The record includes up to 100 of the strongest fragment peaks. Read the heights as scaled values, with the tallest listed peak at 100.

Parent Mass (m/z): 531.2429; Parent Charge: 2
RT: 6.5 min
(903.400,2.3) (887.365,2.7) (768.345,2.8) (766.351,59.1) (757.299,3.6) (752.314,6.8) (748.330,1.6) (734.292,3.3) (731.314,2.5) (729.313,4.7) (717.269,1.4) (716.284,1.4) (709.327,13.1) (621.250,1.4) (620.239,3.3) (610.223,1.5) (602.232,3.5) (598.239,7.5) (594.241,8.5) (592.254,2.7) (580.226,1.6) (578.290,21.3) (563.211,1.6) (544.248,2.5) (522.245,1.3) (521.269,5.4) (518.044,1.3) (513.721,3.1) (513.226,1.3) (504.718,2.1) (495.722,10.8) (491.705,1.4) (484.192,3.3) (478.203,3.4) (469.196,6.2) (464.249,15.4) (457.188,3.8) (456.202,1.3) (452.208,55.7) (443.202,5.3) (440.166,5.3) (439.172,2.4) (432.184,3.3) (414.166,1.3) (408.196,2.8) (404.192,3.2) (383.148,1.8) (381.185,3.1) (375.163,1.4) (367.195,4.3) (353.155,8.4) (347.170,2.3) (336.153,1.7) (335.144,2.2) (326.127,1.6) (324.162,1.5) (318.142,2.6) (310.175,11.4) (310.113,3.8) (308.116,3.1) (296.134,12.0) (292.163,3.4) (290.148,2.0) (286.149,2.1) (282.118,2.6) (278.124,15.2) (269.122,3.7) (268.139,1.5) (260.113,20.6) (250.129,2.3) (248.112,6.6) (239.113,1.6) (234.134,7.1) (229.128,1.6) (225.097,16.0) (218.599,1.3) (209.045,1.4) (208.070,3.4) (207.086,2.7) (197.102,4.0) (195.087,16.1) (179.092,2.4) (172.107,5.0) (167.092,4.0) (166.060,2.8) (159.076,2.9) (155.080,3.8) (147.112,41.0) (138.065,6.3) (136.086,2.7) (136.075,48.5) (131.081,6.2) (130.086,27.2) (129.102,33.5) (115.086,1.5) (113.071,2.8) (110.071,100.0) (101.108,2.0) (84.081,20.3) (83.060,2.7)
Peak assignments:
147.11  y1 +K
310.18  y2 +Y
367.20  y3 +G
464.25  y4 +P
521.27  y5 +G
578.29  y6 +G
709.33  y7 +M
766.35  y8 +G
903.40  y9 +H
452.21  y9^2
495.72  y10^2 +S
159.08  b2 +AS
296.13  b3 +H
353.16  b4 +G
484.19  b5 +M
598.24  b7 +GG
752.31  b9 +PG
129.10  y1-18
130.09  y1-17
292.16  y2-18
375.16  y8-17^2
278.12  b3-18
335.14  b4-18
580.23  b7-18
734.29  b9-18
131.08  a2
268.14  a3
456.20  a5
522.25  prec-18^2
155.08  internal GP
167.09  internal HG-28
195.09  internal HG
197.10  internal SH-28
207.09  internal SH-18
225.10  internal SH
269.12  internal GGPG
282.12  internal SHG
318.14  internal PGY
326.13  internal HGM
383.15  internal HGMG
84.08  imm K-17
101.11  imm K
110.07  imm H
136.08  imm Y
Best hit: ASHGMGGPGYK (0.99)
Molecular formula: C45H68N14O14S; Mass error: -4.5 ppm; Matched intensity: 77%; Backbone bonds with an ion: 10 of 10; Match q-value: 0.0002; Protein match: Peptidyl-prolyl cis-trans isomerase (ppiB, A0A0K2GAE0); Organism: Nitrospira moscoviensis

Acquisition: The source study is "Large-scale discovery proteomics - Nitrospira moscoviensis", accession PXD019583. The sample was taken from Nitrospira moscoviensis. Experimental condition: run type: fraction series; strain: M-1; genome: NZ_CP011801.1; material: cells; medium: NOB mineral salts medium with nitrite; setting: membrane bioreactor, steady state; extract: soluble protein fraction, high pH reversed-phase fractionated; fraction: high pH fraction 3. Enzyme used for proteolysis: trypsin. Mass spectrometer: Q Exactive.